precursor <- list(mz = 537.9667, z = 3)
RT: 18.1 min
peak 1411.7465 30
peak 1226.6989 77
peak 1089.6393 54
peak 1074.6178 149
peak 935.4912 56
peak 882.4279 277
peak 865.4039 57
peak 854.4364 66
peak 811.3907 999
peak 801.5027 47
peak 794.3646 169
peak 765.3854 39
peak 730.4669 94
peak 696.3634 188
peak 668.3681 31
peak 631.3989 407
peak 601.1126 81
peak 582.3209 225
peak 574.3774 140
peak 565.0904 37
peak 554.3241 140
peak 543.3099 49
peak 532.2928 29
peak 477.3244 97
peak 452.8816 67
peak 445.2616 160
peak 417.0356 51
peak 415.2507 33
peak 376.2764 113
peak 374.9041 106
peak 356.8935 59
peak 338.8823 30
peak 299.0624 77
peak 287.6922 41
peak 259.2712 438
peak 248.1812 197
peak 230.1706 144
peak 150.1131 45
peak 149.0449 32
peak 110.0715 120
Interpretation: [+229.1629]-SQHNDAVGPTK[+229.1629]
Probability: 0.99
Explained intensity: 68%; Bonds covered: 9 of 10; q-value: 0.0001; From protein: Catabolic NAD-specific glutamate dehydrogenase RocG (rocG, P39633); Species: Bacillus subtilis; Measured neutral mass: 1610.878 Da; Residues whose order the peaks leave open: S1-Q2
Annotation: 110.0715 is imm(H); 230.1706 is intact tag; 287.6922 is y3^2; 376.2764 is y1; 445.2616 is b2; 477.3244 is y2; 532.2928 is precursor-NH3^3; 554.3241 is a3; 574.3774 is y3; 582.3209 is b3; 631.3989 is y4; 668.3681 is a4; 696.3634 is b4; 730.4669 is y5; 794.3646 is b5-NH3; 801.5027 is y6; 811.3907 is b5; 854.4364 is a6; 865.4039 is b6-NH3; 882.4279 is b6

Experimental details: Species of origin: Bacillus subtilis PY79. Experimental condition: strain: PY79; material: mature spores; extract: high pH reversed-phase peptide fraction; fraction: 6. Cleavage enzyme: trypsin. Spectra were acquired on Orbitrap Fusion.